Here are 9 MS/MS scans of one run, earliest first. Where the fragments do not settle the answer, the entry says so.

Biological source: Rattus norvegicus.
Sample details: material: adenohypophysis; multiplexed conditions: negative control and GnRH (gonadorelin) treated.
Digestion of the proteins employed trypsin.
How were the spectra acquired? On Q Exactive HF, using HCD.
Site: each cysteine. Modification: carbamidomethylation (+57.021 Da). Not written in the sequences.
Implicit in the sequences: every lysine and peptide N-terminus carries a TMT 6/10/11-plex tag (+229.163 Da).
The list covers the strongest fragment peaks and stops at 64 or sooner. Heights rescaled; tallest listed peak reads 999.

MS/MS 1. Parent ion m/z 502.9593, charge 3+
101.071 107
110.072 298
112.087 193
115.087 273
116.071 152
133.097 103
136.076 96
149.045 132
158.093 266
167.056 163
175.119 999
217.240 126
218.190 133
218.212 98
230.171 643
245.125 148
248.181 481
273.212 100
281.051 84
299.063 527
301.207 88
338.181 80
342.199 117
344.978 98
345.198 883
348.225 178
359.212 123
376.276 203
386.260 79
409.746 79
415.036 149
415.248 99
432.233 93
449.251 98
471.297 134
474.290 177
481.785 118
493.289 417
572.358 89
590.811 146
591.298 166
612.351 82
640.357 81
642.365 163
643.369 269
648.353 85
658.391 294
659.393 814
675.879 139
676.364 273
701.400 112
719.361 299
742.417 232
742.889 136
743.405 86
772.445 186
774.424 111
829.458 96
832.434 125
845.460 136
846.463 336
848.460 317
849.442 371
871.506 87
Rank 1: no peptide assigned

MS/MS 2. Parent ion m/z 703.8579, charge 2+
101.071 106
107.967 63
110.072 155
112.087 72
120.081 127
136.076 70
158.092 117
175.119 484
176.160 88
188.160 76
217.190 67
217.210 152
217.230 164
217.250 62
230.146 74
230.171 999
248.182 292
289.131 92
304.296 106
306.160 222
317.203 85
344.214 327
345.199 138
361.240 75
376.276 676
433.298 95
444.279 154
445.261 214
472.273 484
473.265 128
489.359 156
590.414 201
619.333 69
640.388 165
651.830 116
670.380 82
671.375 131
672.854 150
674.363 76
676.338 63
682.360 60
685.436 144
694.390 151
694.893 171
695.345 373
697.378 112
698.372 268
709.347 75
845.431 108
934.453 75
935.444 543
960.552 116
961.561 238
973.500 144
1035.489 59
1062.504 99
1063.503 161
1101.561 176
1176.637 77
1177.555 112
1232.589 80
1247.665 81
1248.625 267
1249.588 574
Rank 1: NQPQ(deam)FQQMR (prob. 95%)
Formula: C57[13C]4H96N17[15N]O18S
Interpreted peaks: 101.071 imm Q, 112.087 imm R-NH3, 120.081 imm F, 158.092 y1-NH3, 175.119 y1, 230.171 cleaved tag, 289.131 y2-NH3, 306.160 y2, 344.214 b1, 444.279 a2, 472.273 b2, 695.345 precursor-NH3 2+, 698.372 b4, 709.347 y5, 845.431 b5, 935.444 y7, 973.500 b6, 1063.503 y8, 1101.561 b7, 1232.589 b8

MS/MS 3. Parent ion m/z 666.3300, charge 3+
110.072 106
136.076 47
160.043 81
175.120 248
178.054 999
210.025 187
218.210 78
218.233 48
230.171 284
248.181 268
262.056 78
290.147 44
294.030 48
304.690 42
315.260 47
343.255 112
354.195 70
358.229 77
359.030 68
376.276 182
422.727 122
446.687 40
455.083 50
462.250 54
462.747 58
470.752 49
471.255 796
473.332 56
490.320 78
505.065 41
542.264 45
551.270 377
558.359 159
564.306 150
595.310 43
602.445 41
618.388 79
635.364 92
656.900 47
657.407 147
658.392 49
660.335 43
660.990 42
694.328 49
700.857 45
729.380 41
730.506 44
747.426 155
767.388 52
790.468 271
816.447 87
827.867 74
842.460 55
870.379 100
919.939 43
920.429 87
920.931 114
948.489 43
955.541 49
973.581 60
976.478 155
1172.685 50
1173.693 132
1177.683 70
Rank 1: unidentified

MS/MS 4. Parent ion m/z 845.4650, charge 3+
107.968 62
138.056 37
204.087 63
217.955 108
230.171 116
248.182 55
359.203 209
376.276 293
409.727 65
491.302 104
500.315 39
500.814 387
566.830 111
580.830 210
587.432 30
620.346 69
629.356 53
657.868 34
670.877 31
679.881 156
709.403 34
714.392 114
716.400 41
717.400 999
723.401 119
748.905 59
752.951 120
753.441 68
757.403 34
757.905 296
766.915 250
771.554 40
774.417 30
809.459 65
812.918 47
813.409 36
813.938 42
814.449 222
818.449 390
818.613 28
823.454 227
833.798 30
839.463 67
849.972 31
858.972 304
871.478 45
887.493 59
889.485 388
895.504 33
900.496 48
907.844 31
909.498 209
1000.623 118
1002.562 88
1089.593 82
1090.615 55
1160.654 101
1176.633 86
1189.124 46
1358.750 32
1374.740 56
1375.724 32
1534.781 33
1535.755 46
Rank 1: KAINDCPTSSLATPEDK (prob. 99%)
Formula: C100[13C]12H187N24[15N]3O36S
Interpreted peaks: 230.171 cleaved tag, 359.203 y4 2+, 376.276 y1, 409.727 y5 2+, 491.302 y2, 500.814 b5 2+, 580.830 b6 2+, 587.432 b1, 620.346 y3, 629.356 b7 2+, 670.877 b8-H2O 2+, 679.881 b8 2+, 714.392 b9-H2O 2+, 717.400 y4, 723.401 b9 2+, 757.905 b10-H2O 2+, 766.915 b10 2+, 771.554 b3, 814.449 b11-H2O 2+, 818.449 y5, 823.454 b11 2+, 839.463 precursor-H2O 3+, 849.972 b12-H2O 2+, 858.972 b12 2+, 871.478 y6-H2O, 889.485 y6, 900.496 b13-H2O 2+, 909.498 b13 2+, 1000.623 b5, 1002.562 y7, 1089.593 y8, 1160.654 b6, 1176.633 y9, 1358.750 b8, 1374.740 y11

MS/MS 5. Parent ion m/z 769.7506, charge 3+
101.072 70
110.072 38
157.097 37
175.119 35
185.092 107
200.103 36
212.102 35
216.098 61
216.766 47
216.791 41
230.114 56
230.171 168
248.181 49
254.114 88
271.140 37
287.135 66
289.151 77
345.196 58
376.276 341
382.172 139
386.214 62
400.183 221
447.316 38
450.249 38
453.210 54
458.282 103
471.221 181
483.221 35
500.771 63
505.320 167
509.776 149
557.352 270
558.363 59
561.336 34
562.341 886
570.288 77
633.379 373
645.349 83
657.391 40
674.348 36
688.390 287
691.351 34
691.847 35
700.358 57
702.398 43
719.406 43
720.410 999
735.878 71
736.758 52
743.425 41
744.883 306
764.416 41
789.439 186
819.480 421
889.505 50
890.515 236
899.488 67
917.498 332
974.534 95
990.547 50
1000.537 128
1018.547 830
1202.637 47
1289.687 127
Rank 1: DIVMTQTPSSQAVSAGEK (prob. 99%)
Formula: C92[13C]8H169N23[15N]2O34S
Interpreted peaks: 101.072 imm Q, 157.097 internal PS-CO, 185.092 internal PS, 200.103 internal QA, 212.102 internal TQ-H2O, 216.098 internal SQ, 230.114 internal TQ, 230.171 cleaved tag, 287.135 internal SQA, 345.196 b1, 376.276 y1, 400.183 internal PSSQ, 458.282 b2, 471.221 internal PSSQA, 505.320 y2, 557.352 b3, 562.341 y3, 570.288 internal PSSQAV, 633.379 y4, 645.349 y11 2+, 688.390 b4, 702.398 y5-H2O, 720.410 y5, 789.439 b5, 819.480 y6, 889.505 a6, 890.515 y7, 899.488 b6-H2O, 917.498 b6, 990.547 a7, 1000.537 b7-H2O, 1018.547 b7, 1202.637 b9, 1289.687 y11

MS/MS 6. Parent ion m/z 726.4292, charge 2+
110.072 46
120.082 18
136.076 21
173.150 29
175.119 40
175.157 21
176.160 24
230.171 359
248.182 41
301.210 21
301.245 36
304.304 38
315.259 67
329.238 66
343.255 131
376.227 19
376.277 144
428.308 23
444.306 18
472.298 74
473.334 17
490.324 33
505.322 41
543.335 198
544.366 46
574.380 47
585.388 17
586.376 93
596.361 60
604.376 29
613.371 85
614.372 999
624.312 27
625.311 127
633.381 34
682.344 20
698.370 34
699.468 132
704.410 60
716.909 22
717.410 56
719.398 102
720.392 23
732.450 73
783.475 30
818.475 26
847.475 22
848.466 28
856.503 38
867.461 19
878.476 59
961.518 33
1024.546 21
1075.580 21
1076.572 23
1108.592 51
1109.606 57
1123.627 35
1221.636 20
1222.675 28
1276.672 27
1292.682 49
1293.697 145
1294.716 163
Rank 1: VVGSEFVQ(deam)K (prob. 65%); LFNDVQEK with an M+1 precursor (prob. 5%)
Interpreted peaks (best match): 120.082 imm F, 230.171 cleaved tag, 301.245 a1, 329.238 b1, 376.227 y4 2+, 376.277 y1, 428.308 b2, 505.322 y2, 586.376 y3-H2O, 604.376 y3, 717.410 precursor-H2O 2+, 848.466 b6, 1024.546 y7, 1076.572 b8, 1123.627 y8

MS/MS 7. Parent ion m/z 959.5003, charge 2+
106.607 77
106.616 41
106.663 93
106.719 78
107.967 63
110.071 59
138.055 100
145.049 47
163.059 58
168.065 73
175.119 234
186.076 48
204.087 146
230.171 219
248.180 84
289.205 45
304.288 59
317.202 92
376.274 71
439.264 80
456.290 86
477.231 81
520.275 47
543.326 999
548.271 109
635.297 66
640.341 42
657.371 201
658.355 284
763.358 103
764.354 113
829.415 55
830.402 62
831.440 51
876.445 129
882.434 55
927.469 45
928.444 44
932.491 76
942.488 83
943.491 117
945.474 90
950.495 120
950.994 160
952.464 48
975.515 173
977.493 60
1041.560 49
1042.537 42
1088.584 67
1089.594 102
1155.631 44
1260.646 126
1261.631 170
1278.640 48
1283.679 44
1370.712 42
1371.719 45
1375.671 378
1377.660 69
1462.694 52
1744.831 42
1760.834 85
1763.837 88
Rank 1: SCASQLVLGDN(deam)SPALR (prob. 98%)
Formula: C77[13C]4H137N22[15N]O28S
Interpreted peaks: 175.119 y1, 230.171 cleaved tag, 289.205 a1, 317.202 b1, 439.264 y4-NH3, 456.290 y4, 477.231 b2, 520.275 a3, 543.326 y5, 548.271 b3, 635.297 b4, 640.341 y6-H2O, 658.355 y6, 763.358 b5, 830.402 y8, 876.445 b6, 943.491 y9, 950.495 precursor-H2O 2+, 950.994 precursor-NH3 2+, 975.515 b7, 1042.537 y10, 1088.584 b8, 1155.631 y11, 1260.646 b10, 1283.679 y12, 1370.712 y13, 1371.719 y13 13C, 1375.671 b11, 1462.694 b12

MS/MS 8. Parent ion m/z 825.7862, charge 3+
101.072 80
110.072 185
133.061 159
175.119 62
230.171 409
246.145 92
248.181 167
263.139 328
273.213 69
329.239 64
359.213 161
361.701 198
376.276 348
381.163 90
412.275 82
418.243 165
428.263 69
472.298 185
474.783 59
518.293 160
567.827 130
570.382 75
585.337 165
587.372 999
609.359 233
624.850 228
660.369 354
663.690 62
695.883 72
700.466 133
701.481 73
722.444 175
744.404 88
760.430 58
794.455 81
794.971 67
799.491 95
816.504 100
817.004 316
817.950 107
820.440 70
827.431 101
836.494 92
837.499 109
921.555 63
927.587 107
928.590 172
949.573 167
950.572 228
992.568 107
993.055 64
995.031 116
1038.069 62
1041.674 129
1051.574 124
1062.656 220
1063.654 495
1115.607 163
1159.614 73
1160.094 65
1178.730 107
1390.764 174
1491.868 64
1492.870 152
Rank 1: AFHHLLQTLNRPDSELQLN (prob. 85%)
Formula: C107[13C]4H176N31[15N]O32
Interpreted peaks: 101.072 imm Q, 110.072 imm H, 133.061 y1, 230.171 cleaved tag, 246.145 y2, 273.213 a1, 361.701 b4 2+, 418.243 b5 2+, 474.783 b6 2+, 585.337 b3, 995.031 b15 2+, 1051.574 b16 2+, 1115.607 b17 2+

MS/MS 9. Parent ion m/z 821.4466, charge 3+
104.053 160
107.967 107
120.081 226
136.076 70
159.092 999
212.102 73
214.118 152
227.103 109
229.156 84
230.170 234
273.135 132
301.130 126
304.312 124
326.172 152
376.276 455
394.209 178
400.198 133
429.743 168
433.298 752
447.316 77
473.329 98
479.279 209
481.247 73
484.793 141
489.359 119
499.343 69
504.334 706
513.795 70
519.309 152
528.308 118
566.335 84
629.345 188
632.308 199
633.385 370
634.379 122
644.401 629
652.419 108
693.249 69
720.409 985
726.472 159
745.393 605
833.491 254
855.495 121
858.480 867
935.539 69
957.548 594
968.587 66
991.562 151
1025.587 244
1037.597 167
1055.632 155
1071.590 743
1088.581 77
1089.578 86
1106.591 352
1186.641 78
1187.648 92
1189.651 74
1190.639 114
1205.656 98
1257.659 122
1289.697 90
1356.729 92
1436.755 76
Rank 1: ATDDIIVNWVN(deam)GTLSEAGK (prob. 99%)
Formula: C103[13C]8H178N24[15N]2O36
Interpreted peaks: 159.092 imm W, 214.118 internal VN, 230.170 cleaved tag, 273.135 internal NW-CO, 301.130 internal NW, 376.276 y1, 400.198 internal VNW, 433.298 y2, 504.334 y3, 632.308 b4, 720.409 y5, 745.393 b5, 833.491 y6, 858.480 b6, 957.548 b7, 991.562 y8, 1071.590 b8, 1088.581 y9-H2O, 1089.578 y9-H2O 13C, 1106.591 y9, 1187.648 y10-H2O, 1205.656 y10, 1257.659 b9, 1356.729 b10